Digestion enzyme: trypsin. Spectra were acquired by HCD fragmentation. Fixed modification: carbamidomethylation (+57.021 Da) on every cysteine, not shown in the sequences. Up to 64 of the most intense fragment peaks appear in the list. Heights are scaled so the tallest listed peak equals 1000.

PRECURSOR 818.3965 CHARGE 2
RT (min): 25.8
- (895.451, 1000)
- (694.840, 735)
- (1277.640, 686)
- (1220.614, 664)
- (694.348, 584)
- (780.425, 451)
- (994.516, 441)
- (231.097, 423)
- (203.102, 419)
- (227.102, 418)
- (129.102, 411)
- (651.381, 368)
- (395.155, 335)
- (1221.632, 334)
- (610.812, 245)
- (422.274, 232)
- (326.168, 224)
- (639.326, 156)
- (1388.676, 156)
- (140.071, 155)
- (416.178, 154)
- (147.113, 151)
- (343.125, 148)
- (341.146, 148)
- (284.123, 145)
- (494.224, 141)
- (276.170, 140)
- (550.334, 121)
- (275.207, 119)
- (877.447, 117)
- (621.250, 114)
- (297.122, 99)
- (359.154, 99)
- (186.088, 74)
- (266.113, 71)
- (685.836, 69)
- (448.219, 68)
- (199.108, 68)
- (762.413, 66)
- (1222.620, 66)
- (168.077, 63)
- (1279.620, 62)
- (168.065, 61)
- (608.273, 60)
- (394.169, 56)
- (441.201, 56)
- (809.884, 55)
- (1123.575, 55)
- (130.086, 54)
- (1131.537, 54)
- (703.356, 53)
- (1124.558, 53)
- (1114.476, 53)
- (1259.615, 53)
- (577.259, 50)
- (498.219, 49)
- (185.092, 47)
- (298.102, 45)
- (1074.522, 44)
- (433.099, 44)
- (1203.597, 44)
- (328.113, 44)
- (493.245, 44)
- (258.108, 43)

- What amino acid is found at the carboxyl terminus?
  Lysine (K)

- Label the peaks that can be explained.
  m/z 129.10: y1-H2O
m/z 130.09: y1-NH3
m/z 147.11: y1
m/z 186.09: int QG
m/z 199.11: int PQ[Deamidated]-CO
m/z 203.10: a2
m/z 227.10: int PQ[Deamidated]
m/z 231.10: b2
m/z 258.11: int EQ
m/z 275.21: y2
m/z 276.17: int FK
m/z 284.12: int GPQ[Deamidated]
m/z 341.15: b3-H2O
m/z 359.15: b3
m/z 416.18: b4
m/z 422.27: y3
m/z 441.20: int PQ[Deamidated]VD
m/z 550.33: y4
m/z 610.81: y10^2+
m/z 639.33: y11^2+
m/z 651.38: y5
m/z 694.35: y12-H2O^2+
m/z 694.84: y12-NH3^2+
m/z 703.36: y12^2+
m/z 762.41: y6-H2O
m/z 780.43: y6
m/z 809.88: p-NH3^2+
m/z 877.45: y7-H2O
m/z 895.45: y7
m/z 994.52: y8
m/z 1123.58: y9
m/z 1203.60: y10-NH3
m/z 1220.61: y10
m/z 1259.62: y11-H2O
m/z 1277.64: y11
m/z 1388.68: y12-NH3

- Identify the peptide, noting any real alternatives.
  TEQGPQ[Deamidated]VDETQFKK (99%)

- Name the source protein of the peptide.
  Aldehyde dehydrogenase, mitochondrial (ALDH2, P05091), residues 356 to 369.

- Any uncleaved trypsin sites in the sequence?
  The enzyme failed to cut after K13, giving a count of 1.

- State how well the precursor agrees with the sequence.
  Calculation gives m/z 818.3967, hence an error of -0.2 ppm.